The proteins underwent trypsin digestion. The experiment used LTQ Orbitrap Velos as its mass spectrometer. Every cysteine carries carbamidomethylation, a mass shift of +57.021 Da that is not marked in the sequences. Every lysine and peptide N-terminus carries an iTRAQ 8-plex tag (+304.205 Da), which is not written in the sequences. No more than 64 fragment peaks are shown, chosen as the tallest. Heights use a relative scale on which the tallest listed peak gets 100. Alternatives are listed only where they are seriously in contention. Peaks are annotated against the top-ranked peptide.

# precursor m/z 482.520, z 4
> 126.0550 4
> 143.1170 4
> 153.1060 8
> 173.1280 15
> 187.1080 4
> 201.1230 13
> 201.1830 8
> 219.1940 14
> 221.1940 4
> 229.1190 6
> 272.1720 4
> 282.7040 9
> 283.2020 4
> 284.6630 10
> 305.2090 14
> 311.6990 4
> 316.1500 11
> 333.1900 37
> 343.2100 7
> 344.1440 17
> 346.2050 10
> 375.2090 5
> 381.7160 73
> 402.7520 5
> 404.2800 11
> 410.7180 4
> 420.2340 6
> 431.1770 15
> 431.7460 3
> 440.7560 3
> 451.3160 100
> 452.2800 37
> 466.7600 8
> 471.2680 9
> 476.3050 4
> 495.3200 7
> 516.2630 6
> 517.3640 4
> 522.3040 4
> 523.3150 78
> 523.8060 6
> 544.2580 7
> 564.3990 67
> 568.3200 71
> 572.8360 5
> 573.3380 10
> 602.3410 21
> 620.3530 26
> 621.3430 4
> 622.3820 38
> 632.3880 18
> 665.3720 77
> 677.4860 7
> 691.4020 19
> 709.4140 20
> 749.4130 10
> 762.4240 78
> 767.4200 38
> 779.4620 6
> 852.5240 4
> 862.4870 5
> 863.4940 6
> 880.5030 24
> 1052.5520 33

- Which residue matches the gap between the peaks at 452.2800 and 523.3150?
  The gap is 71.0350, which matches alanine (A), residue mass 71.0371.

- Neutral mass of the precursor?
  1926.051 Da. Working: subtract the proton mass 1.00728 from the m/z, then multiply by 4.

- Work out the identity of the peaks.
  {"y2": 272.1720, "y3": 343.2100, "y4": 471.2680, "y5": 568.3200, "y5²⁺": 284.6630, "y6": 665.3720, "y6²⁺": 333.1900, "y7": 762.4240, "y7²⁺": 381.7160, "b1": 452.2800, "b2": 523.3150, "b3": 622.3820, "b4": 709.4140, "b7": 1052.5520, "b4-H2O": 691.4020, "a2": 495.3200, "SL-CO internal": 173.1280, "VS internal": 187.1080, "SL internal": 201.1230, "LD internal": 229.1190, "SLD internal": 316.1500, "LDD internal": 344.1440, "SLDD internal": 431.1770}

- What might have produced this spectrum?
  FAVSLDDLPPPQAPR, probability 99%